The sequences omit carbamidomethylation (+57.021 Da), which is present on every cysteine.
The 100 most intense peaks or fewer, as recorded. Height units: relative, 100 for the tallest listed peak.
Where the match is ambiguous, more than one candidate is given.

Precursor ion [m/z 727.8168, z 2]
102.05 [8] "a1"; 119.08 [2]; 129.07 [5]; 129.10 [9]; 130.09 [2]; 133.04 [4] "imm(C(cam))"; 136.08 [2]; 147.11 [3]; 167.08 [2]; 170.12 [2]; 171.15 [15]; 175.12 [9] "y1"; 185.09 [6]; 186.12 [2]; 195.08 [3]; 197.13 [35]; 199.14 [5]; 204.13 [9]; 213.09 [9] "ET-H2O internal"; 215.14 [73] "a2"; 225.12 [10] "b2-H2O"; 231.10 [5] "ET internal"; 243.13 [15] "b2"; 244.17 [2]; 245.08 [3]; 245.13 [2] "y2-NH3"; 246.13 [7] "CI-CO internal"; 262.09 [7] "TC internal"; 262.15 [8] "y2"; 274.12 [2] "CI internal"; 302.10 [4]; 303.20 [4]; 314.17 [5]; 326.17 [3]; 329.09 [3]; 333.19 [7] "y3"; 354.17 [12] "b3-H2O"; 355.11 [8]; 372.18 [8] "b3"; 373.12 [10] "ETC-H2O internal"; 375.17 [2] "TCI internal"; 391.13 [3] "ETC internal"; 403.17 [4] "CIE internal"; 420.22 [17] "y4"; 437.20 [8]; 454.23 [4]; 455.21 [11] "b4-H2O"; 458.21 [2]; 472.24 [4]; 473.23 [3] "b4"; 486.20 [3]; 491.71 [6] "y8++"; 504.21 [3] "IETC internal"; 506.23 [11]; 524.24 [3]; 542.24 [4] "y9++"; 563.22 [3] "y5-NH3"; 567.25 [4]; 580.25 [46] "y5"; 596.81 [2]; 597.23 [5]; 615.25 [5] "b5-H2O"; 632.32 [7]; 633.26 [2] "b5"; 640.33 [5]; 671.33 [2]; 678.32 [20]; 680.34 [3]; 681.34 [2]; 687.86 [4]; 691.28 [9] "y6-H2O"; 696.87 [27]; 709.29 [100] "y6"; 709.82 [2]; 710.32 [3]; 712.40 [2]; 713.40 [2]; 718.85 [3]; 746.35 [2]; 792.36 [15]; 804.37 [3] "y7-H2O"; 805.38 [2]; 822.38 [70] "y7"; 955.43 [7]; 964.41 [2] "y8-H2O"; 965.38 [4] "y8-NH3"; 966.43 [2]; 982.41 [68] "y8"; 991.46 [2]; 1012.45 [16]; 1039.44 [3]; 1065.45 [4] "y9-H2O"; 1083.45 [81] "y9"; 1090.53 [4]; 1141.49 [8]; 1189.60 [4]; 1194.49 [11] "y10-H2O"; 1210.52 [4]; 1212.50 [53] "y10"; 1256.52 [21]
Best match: EIETCIECSASR (confidence 0.99)
Chemical formula: C56H95N17O24S2
Calculated mass: 1453.6177 Da
Error: +0.9 ppm
Backbone bonds with an ion: 10 of 11
Protein match: Mitochondrial Rho GTPase (KIW84_064048, A0A9D5A853)
Residues: 153-164
Observed mass: 1453.619 Da

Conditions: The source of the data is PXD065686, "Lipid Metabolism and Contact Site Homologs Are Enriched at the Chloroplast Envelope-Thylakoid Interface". Source species: Lathyrus oleraceus. Digest: trypsin. Measured on Orbitrap Eclipse.